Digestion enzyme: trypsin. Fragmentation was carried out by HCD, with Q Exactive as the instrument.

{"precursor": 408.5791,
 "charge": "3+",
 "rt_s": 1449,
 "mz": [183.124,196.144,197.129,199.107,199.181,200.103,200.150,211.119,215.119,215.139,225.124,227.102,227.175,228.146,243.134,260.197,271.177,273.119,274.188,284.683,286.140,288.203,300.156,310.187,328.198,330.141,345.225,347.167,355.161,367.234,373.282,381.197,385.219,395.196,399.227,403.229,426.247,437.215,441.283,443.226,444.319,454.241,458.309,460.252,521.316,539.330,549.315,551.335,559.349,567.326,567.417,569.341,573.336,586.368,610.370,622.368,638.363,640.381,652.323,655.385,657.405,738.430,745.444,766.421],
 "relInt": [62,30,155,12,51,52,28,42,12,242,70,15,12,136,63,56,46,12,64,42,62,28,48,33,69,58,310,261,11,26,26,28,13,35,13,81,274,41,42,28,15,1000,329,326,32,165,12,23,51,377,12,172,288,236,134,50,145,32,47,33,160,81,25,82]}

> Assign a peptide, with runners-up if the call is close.
RAPEIAQLGLR
Confidence: 99%

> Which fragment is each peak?
internal PE-CO = 199.107, internal AQ = 200.103, a2 = 200.150, b2-NH3 = 211.119, internal EI-CO = 215.139, internal EI-H2O = 225.124, internal PE = 227.102, b2 = 228.146, internal EI = 243.134, y2-NH3 = 271.177, y2 = 288.203, y3-NH3 = 328.198, y3 = 345.225, a4 = 426.247, b4-NH3 = 437.215, y4-NH3 = 441.283, b4 = 454.241, y4 = 458.309, b9-NH3(2+) = 460.252, a5 = 539.330, b5-H2O = 549.315, b5 = 567.326, y5-NH3 = 569.341, y5 = 586.368, a6 = 610.370, b6 = 638.363, y6-NH3 = 640.381, y6 = 657.405, a7 = 738.430, b7 = 766.421

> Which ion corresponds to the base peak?
The ion observed at m/z 454.241 is b4. It represents the first 4 residues (RAPE), charge 1+.

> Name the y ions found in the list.
y2, y3, y4, y5 and y6.